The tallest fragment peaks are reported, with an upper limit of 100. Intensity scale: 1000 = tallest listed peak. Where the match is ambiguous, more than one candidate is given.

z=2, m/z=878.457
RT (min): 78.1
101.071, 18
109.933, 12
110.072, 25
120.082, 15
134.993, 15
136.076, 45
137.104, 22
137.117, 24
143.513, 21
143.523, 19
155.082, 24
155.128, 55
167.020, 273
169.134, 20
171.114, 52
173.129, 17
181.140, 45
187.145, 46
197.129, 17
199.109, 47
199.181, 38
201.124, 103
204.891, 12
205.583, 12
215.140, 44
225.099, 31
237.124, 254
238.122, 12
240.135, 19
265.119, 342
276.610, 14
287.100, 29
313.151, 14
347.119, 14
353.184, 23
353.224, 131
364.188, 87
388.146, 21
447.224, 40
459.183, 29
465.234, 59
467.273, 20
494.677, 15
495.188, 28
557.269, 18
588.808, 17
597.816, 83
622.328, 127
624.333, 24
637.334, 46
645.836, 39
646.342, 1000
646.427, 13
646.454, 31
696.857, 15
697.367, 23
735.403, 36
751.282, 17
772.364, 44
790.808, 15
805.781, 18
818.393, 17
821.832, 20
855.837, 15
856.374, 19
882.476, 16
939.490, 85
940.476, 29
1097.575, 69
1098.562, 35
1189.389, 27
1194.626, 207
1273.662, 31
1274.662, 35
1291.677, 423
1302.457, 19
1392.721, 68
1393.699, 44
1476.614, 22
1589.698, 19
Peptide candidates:
- TYVTPPGTGFLPGDTAR(+6) (0.99)
Mods: a heavy SILAC label on R17 | Formula: C73[13C]6H120N20O25 | Calculated mass: 1754.8935 Da | Organism: Homo sapiens | Observed mass: 1754.899 Da
Identified fragments:
120.082	Imm-F
136.076	Imm-Y
155.082	internal PG
171.114	internal TP-28
173.129	internal VT-28
181.140	y1
199.109	internal TP
201.124	internal VT
237.124	a2
265.119	b2
313.151	internal PGTG
353.184	internal TPPG
353.224	y3
364.188	b3
447.224	b4-18
465.234	b4
557.269	internal PPGTGF
588.808	y12-18^2+
597.816	y12^2+
622.328	y6
637.334	y13-18^2+
646.342	y13^2+
696.857	y14^2+
735.403	y7
882.476	y8
939.490	y9
1097.575	y11
1194.626	y12
1273.662	y13-18
1274.662	y13-17
1291.677	y13
1392.721	y14

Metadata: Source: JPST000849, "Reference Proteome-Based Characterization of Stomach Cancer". The biological source of the sample is Homo sapiens. Experimental condition: strain: SNU-16; material: cells; health: stomach cancer; fraction: fraction 6. Digestion enzyme: trypsin. Acquired on Q Exactive with HCD.